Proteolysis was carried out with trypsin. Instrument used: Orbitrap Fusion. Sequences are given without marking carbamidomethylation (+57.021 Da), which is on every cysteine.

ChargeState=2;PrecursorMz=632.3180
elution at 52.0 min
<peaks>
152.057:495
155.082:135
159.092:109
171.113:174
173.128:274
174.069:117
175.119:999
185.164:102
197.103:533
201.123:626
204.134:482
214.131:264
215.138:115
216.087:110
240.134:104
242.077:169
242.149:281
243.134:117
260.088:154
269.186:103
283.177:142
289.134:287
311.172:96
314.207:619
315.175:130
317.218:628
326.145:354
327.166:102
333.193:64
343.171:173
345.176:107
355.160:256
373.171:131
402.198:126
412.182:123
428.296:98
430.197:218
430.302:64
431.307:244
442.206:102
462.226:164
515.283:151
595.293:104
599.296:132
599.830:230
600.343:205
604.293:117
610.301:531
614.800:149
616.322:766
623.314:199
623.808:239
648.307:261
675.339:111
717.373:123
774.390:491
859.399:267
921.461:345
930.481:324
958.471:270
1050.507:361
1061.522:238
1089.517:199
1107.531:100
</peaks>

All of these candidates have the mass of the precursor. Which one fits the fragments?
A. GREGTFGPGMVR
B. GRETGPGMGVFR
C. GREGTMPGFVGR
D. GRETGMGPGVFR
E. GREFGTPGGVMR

Result: E, GREFGTPGGVMR. b and y ion matches: 9 for A, 6 for B, 6 for C, 6 for D and 12 for E.

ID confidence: 99%
Assignments:
155.082 → internal PG
175.119 → y1
197.103 → b2-NH3
214.131 → b2
289.134 → y2-NH3
311.172 → internal PGGV
315.175 → a3
326.145 → b3-NH3
343.171 → b3
595.293 → y11-NH3++
599.296 → y6-NH3
616.322 → y6
623.314 → p-H2O++
623.808 → p-NH3++
648.307 → b6
717.373 → y7
774.390 → y8
859.399 → b9
921.461 → y9
930.481 → a10
958.471 → b10
1050.507 → y10
1061.522 → a11
1089.517 → b11